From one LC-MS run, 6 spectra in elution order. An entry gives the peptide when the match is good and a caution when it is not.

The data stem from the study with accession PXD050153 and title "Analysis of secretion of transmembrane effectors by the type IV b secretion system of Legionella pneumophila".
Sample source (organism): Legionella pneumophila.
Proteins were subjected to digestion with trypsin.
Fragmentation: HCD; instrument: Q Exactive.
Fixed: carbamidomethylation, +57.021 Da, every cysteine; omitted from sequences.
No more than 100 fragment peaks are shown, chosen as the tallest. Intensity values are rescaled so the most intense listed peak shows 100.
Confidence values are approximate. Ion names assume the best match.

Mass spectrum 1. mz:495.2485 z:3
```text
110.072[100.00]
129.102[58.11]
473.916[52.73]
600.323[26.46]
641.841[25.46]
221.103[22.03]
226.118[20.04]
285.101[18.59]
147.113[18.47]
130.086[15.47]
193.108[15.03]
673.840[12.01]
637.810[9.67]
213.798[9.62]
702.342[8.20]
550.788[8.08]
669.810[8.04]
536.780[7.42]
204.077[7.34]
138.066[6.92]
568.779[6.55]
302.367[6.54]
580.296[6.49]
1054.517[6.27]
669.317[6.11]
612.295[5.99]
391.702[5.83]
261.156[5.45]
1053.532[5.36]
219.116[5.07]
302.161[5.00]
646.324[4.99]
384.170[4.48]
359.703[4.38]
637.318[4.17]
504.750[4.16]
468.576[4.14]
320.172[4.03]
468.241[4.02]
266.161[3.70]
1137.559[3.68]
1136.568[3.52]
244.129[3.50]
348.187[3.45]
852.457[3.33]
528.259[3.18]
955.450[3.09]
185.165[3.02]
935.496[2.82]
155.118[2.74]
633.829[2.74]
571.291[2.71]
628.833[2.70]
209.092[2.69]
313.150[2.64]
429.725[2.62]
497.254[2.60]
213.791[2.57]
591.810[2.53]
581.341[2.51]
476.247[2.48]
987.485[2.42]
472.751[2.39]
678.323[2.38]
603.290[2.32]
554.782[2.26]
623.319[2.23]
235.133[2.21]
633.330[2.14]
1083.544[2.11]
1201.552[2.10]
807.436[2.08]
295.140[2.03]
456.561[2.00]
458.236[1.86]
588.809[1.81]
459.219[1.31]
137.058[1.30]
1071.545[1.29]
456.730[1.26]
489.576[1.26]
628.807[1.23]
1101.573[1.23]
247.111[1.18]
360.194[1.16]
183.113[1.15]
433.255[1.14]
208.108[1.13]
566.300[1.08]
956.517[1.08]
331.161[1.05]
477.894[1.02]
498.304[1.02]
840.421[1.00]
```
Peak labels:
- y1 +K, 147.113
- y2 +N, 261.156
- y3 +S, 348.187
- y4 +Q, 476.247
- y6 +PE, 702.342
- y7++ +R, 429.725
- y8 +E, 987.485
- y9++ +I, 550.788
- y10++ +V, 600.323
- y11++ +M(+15.99), 673.840
- b2 +HM(+15.99), 285.101
- b3 +V, 384.170
- b4 +I, 497.254
- b6++ +ER, 391.702
- b8++ +PE, 504.750
- b9++ +Q, 568.779
- b10++ +S, 612.295
- b11++ +N, 669.317
- y1-H2O, 129.102
- y1-NH3, 130.086
- y2-NH3, 244.129
- y3-NH3, 331.161
- y4-H2O, 458.236
- y4-NH3, 459.219
- y9-NH3, 1083.544
- y10-NH3++, 591.810
- y11-CH4SO++, 641.841
- b2-CH4SO, 221.103
- b3-CH4SO, 320.172
- b4-CH4SO, 433.255
- b10-H2O++, 603.290
- p-CH4SO+++, 473.916
- p-NH3+++, 489.576
- int M(+15.99)V-CO, 219.116
- int M(+15.99)V, 247.111
- int M(+15.99)VI, 360.194
- int VIER, 498.304
- Imm-H, 110.072
Potential peptides: {"HM(+15.99)VIERPEQSNK": "almost certain, 99%"}
Precursor error: -0.8 ppm | Intensity explained: 67% | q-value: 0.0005 | Order not shown by the fragments: P7-E8

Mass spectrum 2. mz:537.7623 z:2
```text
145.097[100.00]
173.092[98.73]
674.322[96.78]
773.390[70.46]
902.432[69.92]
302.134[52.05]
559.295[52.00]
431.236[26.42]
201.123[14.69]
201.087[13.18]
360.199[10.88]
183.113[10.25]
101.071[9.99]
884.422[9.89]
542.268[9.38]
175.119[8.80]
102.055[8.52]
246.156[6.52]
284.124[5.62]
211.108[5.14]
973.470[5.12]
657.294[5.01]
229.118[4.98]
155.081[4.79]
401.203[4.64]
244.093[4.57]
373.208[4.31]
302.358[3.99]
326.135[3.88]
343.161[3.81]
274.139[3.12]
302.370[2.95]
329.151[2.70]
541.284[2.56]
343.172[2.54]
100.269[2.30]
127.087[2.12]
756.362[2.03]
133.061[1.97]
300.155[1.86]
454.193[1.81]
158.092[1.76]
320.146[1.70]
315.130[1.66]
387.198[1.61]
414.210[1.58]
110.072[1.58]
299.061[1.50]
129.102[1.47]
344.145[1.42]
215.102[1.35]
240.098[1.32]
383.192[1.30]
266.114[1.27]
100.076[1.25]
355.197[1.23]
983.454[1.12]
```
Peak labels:
- y1 +R, 175.119
- y2 +A, 246.156
- y3 +N, 360.199
- y4 +A, 431.236
- y5 +Q, 559.295
- y6 +D, 674.322
- y7 +V, 773.390
- y7++, 387.198
- y8 +E, 902.432
- y9 +A, 973.470
- b2 +TA, 173.092
- b3 +E, 302.134
- b4 +V, 401.203
- y1-NH3, 158.092
- y3-NH3, 343.172
- y4-NH3, 414.210
- y5-NH3, 542.268
- y6-NH3, 657.294
- y6-NH3++, 329.151
- y7-NH3, 756.362
- y8-H2O, 884.422
- b2-H2O, 155.081
- b3-H2O, 284.124
- b4-H2O, 383.192
- a2, 145.097
- a3, 274.139
- a4, 373.208
- int AE, 201.087
- int EV-CO, 201.123
- int EV-H2O, 211.108
- int VD, 215.102
- int EV, 229.118
- int DQ, 244.093
- int AEV, 300.155
- int DQA, 315.130
- int EVD-H2O, 326.135
- int VDQ, 343.161
- int EVD, 344.145
- Imm-Q, 101.071
- Imm-E, 102.055
Potential peptides: {"TAEVDQANAR": "almost certain, 99%"}
Precursor error: -0.1 ppm | Intensity explained: 95% | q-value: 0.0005 | Order not shown by the fragments: none

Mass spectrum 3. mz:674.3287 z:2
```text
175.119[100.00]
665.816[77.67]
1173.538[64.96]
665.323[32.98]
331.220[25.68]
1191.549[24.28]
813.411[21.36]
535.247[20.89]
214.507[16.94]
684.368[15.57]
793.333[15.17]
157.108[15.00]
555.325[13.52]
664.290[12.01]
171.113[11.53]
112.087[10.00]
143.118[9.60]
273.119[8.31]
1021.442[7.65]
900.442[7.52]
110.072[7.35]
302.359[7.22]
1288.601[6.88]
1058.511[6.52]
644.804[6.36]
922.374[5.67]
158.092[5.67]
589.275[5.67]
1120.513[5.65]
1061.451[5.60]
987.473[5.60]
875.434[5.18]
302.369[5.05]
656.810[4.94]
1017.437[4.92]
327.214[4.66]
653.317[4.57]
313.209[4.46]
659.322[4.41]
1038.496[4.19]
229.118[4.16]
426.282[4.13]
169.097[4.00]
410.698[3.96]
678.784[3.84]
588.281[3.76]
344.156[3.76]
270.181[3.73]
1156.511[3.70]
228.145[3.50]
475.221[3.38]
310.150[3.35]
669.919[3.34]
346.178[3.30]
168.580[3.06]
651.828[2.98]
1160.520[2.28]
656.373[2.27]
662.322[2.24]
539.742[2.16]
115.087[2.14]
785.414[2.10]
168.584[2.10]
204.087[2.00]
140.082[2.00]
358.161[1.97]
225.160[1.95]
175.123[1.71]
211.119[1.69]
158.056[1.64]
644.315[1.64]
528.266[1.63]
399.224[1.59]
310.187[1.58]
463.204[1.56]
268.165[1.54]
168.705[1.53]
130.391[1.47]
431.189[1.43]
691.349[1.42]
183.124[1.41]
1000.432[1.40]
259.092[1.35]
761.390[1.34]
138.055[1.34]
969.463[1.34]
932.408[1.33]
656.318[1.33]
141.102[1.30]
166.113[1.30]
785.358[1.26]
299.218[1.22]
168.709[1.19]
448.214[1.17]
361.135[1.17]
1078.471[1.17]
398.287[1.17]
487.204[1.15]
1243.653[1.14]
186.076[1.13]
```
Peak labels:
- y1 +R, 175.119
- y4 +SAD, 448.214
- y5 +S, 535.247
- y6 +E, 664.290
- y7 +E, 793.333
- y8 +E, 922.374
- y9 +V, 1021.442
- y10 +V, 1120.513
- y11 +A, 1191.549
- b2 +RA, 228.145
- b3 +V, 327.214
- b4 +V, 426.282
- b5 +E, 555.325
- b6 +E, 684.368
- b7 +E, 813.411
- b8 +S, 900.442
- b9 +S, 987.473
- b10 +A, 1058.511
- b11 +D, 1173.538
- y1-H2O, 157.108
- y1-NH3, 158.092
- y2-NH3, 273.119
- y3-NH3, 344.156
- y4-NH3, 431.189
- b2-NH3, 211.119
- b3-NH3, 310.187
- b9-H2O, 969.463
- b11-NH3, 1156.511
- a3, 299.218
- a4, 398.287
- a6, 656.373
- a7, 785.414
- p-H2O++, 665.323
- p-NH3++, 665.816
- int AV-CO, 143.118
- int AV, 171.113
- int VE, 229.118
- int EE, 259.092
- int AVV, 270.181
- int VEE, 358.161
- int SSAD, 361.135
- int AVVE, 399.224
- int VEEE, 487.204
- Imm-R-NH3, 112.087
Potential peptides: {"RAVVEEESSADR": "almost certain, 99%"}
Precursor error: +0.2 ppm | Intensity explained: 73% | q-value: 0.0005 | Order not shown by the fragments: none

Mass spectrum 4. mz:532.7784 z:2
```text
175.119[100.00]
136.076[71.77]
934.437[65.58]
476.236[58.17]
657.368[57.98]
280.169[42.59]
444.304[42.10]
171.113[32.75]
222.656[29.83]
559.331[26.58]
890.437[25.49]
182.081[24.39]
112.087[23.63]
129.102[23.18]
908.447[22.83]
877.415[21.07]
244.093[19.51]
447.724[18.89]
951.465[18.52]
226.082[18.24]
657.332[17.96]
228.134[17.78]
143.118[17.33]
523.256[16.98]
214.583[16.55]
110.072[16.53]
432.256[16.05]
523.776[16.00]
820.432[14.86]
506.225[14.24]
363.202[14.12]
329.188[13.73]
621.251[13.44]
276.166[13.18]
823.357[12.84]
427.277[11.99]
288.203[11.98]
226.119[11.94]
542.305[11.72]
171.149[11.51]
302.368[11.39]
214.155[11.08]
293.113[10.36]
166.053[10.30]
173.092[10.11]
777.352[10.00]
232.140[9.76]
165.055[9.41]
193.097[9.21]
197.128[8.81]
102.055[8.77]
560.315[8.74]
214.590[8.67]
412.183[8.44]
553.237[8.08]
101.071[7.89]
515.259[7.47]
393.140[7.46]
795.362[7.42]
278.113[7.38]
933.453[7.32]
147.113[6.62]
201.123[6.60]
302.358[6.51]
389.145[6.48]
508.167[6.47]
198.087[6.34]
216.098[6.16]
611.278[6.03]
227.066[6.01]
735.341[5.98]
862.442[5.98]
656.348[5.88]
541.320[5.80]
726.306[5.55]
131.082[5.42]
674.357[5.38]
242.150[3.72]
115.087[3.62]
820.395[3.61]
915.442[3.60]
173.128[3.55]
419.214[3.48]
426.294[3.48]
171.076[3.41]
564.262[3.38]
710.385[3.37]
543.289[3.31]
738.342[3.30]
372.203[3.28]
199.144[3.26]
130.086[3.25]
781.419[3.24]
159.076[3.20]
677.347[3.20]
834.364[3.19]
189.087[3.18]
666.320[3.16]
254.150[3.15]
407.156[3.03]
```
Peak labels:
- y1 +R, 175.119
- y3 +LR, 444.304
- y4 +D, 559.331
- y4++, 280.169
- y5 +D, 674.357
- y6++ +Y, 419.214
- y7++ +G, 447.724
- y8 +G, 951.465
- y8++, 476.236
- b2 +IG, 171.113
- b3 +G, 228.134
- b5 +YD, 506.225
- b6 +D, 621.251
- b8 +LR, 890.437
- y3-H2O, 426.294
- y3-NH3, 427.277
- y4-H2O, 541.320
- y4-NH3, 542.305
- y5-H2O, 656.348
- y5-NH3, 657.332
- y6-NH3, 820.395
- y7-NH3, 877.415
- y8-H2O, 933.453
- y8-NH3, 934.437
- a2, 143.118
- a8, 862.442
- p-H2O++, 523.776
- int GGY, 278.113
- int GGYD, 393.140
- Imm-R-NH3, 112.087
- Imm-Y, 136.076
Potential peptides: {"IGGYDDLRR": "highly likely, 95%"}
Precursor error: +1.1 ppm | Intensity explained: 52% | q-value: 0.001 | Order not shown by the fragments: L7-R8

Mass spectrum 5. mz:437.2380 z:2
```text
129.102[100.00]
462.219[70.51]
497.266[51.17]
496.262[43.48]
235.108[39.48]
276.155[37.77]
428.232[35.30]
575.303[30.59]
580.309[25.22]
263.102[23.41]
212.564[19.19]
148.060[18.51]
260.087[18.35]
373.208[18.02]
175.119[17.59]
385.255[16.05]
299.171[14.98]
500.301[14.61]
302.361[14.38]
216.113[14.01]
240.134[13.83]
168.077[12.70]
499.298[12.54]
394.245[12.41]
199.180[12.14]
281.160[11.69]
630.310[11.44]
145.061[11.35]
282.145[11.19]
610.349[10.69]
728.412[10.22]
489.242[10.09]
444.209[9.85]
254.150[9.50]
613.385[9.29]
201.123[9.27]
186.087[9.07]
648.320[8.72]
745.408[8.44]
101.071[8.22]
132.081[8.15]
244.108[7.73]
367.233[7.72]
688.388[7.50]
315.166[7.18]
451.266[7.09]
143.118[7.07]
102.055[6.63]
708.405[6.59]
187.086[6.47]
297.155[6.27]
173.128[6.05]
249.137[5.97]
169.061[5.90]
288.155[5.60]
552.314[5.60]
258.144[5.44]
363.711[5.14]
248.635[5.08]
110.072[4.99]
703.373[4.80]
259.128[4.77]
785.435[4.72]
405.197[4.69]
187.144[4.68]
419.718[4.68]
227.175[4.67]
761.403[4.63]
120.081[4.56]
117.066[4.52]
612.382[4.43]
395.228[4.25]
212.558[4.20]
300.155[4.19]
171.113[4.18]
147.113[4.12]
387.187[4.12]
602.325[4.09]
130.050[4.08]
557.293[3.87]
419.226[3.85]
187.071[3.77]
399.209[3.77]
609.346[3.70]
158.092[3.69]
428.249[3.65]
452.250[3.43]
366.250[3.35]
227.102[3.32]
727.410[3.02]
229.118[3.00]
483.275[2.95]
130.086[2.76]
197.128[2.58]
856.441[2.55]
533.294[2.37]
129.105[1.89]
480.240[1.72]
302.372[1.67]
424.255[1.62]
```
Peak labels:
- y1 +E, 148.060
- y2 +K, 276.155
- y3 +E, 405.197
- y4 +G, 462.219
- y5 +L, 575.303
- y5++, 288.155
- y6 +L, 688.388
- y7 +G, 745.408
- y7++, 373.208
- b2 +QG, 186.087
- b3 +L, 299.171
- b7++, 363.711
- y1-H2O, 130.050
- y2-H2O, 258.144
- y2-NH3, 259.128
- y3-H2O, 387.187
- y4-H2O, 444.209
- y5-H2O, 557.293
- b2-H2O, 168.077
- b2-NH3, 169.061
- b3-H2O, 281.160
- b3-NH3, 282.145
- b4-H2O, 394.245
- b4-NH3, 395.228
- b5-H2O, 451.266
- b5-NH3, 452.250
- b6-H2O, 580.309
- b7-H2O, 708.405
- a1, 101.071
- a2, 158.092
- p-H2O++, 428.232
- int GEK-H2O, 297.155
- int LGE, 300.155
- int GEK, 315.166
- int LGEK, 428.249
- Imm-E, 102.055
Potential peptides: {"QGLLGEKE": "almost certain, 99%"}
Precursor error: +1.3 ppm | Intensity explained: 39% | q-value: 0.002 | Order not shown by the fragments: none

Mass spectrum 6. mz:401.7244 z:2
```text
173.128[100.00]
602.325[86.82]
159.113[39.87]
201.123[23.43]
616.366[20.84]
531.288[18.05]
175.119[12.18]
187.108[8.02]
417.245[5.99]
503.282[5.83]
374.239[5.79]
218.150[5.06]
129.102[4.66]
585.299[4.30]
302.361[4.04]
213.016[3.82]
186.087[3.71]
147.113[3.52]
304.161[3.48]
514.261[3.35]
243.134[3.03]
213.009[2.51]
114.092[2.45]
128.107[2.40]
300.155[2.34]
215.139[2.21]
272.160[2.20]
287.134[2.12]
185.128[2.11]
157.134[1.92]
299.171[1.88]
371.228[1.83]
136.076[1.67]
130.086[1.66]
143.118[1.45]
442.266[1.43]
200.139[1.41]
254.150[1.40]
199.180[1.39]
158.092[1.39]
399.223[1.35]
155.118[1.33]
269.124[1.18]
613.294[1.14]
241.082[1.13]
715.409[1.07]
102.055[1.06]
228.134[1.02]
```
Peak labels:
- y1 +R, 175.119
- y2 +E, 304.161
- y3 +I, 417.245
- y4 +N, 531.288
- y5 +A, 602.325
- y6 +L, 715.409
- b2 +SL, 201.123
- b3 +A, 272.160
- y1-NH3, 158.092
- y2-NH3, 287.134
- y4-NH3, 514.261
- y5-NH3, 585.299
- b3-H2O, 254.150
- a2, 173.128
- int LA-CO, 157.134
- int LA, 185.128
- int AN, 186.087
- int NI-CO, 200.139
- int IE-CO, 215.139
- int NI, 228.134
- int IE, 243.134
- int LAN, 299.171
- Imm-E, 102.055
Potential peptides: {"SLANIER": "about even, 50%", "SLANLER": "about even, 50%"}